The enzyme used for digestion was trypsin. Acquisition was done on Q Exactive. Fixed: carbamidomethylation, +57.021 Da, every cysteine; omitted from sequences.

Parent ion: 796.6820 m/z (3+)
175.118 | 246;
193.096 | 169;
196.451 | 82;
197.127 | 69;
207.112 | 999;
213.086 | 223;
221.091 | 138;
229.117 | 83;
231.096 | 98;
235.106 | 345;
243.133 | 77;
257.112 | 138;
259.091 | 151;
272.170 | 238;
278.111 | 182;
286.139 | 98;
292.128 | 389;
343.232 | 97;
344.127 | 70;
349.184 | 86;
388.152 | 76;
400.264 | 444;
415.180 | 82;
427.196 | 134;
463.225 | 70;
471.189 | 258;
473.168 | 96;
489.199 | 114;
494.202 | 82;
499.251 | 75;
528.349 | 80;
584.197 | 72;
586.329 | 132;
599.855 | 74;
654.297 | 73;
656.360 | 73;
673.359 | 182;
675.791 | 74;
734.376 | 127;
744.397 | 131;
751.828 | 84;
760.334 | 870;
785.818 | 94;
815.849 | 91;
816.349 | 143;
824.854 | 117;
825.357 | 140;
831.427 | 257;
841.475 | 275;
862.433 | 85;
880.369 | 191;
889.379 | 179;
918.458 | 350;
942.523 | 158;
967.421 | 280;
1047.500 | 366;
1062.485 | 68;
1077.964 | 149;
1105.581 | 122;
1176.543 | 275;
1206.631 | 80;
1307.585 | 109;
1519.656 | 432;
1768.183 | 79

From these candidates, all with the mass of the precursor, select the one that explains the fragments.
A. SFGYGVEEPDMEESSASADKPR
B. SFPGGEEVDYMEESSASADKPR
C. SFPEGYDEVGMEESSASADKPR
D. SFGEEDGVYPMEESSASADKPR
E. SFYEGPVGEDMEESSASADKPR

(A)
A count of matched b and y ions gives 19 for A, 13 for B, 13 for C, 14 for D and 13 for E.

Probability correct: 0.99
Interpreted peaks: 207.112 a2, 760.334 y14^2+, 400.264 y3, 1519.656 y14, 292.128 b3, 1047.500 y10, 918.458 y9, 235.106 b2, 967.421 y18^2+, 1176.543 y11, 831.427 y8, 175.118 y1, 272.170 y2, 213.086 int. PD, 880.369 y16-18^2+, 278.111 int. GYG, 673.359 y6, 889.379 y16^2+, 193.096 int. GY-28, 259.091 int. EE, 816.349 y15-17^2+, 825.357 y15^2+ iso1, 221.091 int. GY, 586.329 y5, 744.397 y7, 824.854 y15^2+, 1307.585 y12, 231.096 int. EE-28, 286.139 int. GVE, 473.168 int. EPDM, 815.849 y15-18^2+, 751.828 y14-17^2+, 229.117 int. VE, 494.202 b5-18, 415.180 int. GVEE, 654.297 y12^2+, 344.127 int. PDM